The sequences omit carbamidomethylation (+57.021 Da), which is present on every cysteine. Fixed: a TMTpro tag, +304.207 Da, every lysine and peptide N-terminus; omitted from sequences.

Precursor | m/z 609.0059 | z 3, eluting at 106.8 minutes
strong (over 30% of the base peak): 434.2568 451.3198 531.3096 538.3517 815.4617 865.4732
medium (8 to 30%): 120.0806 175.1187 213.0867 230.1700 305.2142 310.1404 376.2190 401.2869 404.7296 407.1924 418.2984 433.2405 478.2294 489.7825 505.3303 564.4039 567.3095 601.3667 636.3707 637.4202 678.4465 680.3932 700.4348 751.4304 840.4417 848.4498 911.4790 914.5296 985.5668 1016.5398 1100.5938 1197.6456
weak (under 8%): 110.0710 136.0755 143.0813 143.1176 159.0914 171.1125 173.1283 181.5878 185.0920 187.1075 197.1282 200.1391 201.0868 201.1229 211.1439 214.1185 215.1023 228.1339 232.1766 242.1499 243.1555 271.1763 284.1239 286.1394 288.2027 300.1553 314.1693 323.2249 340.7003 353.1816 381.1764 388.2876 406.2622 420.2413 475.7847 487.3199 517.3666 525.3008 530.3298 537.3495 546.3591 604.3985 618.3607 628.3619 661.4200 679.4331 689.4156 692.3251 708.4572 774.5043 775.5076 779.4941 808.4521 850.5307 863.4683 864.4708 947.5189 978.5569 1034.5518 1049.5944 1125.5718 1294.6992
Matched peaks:
  175.12 y1 +R
  288.20 y2 +L
  401.29 y3 +L
  530.33 y4 +E
  601.37 y5 +A
  700.43 y6 +V
  815.46 y7 +D
  914.53 y8 +V
  985.57 y9 +A
  1100.59 y10 +D
  1197.65 y11 +P
  1294.70 y12 +P
  434.26 b1 +E
  531.31 b2 +P
  628.36 b3 +P
  840.44 b5 +PD
  911.48 b6 +A
  1125.57 b8 +VD
  271.18 y2-NH3
  406.26 a1
  284.12 int PDA
  286.14 int DAV
  300.16 int VAE
  310.14 int PPD
  314.17 int VDV
  381.18 int PPDA
  407.19 int PPPD
  478.23 int PPPDA
  305.21 whole tag
ID: EPPPDAVDVAELLR (firm, 99%)
Precursor error: +0.3 ppm
Explained intensity: 41%
Cleavages seen: 13 of 13
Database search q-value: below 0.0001
Protein: Malonyl-CoA-acyl carrier protein transacylase, mitochondrial (Mcat, Q8R3F5)
Location: 25-38
Species: Mus musculus

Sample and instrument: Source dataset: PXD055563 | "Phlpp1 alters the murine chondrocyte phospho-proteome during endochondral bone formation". Sample species: Mus musculus. Experimental condition: material: chondrocytes; extract: total protein (unenriched); fraction: 05. enzyme=trypsin. Analysis was carried out on Orbitrap Fusion Lumos.